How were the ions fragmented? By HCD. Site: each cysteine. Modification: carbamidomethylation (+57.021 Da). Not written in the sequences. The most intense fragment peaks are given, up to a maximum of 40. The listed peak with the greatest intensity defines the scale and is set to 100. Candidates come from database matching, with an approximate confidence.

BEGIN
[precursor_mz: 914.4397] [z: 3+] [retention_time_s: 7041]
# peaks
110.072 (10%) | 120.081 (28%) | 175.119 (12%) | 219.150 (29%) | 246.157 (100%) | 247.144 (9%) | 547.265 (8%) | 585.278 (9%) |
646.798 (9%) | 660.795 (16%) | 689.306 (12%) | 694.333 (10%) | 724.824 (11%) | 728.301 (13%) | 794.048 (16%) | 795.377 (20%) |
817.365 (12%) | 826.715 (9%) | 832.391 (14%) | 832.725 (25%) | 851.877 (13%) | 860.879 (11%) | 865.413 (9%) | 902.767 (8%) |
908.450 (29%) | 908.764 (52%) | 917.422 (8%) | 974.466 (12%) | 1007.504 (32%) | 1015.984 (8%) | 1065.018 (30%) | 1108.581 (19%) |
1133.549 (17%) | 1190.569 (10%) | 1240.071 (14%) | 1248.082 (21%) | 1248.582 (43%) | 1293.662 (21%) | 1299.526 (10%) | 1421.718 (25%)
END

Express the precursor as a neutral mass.
The neutral mass is 2740.297 Da, from (m/z − 1.00728) × 3.

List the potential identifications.
FVDNHDNQRGHGAGGASILTFWDAR
Confidence: 0.99

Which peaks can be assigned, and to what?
{"246.157": "y2", "908.764": "precursor-NH3^3", "1248.582": "b23^2", "1007.504": "y19^2", "1065.018": "y20^2", "219.150": "a2", "120.081": "immonium F", "1421.718": "y14", "832.725": "y23^3 13C", "1293.662": "y12", "1248.082": "y23^2", "795.377": "y6", "1108.581": "y9", "1133.549": "y21^2", "794.048": "y22^3", "660.795": "b11^2", "1240.071": "b23-NH3^2", "832.391": "y23^3", "728.301": "b6", "851.877": "b17-H2O^2", "817.365": "b16^2", "689.306": "b12^2", "175.119": "y1", "724.824": "b13^2", "860.879": "b17^2", "1190.569": "y22^2", "110.072": "immonium H", "694.333": "y5", "865.413": "y24^3", "247.144": "b2", "917.422": "b18^2", "1015.984": "b20-NH3^2", "547.265": "y4"}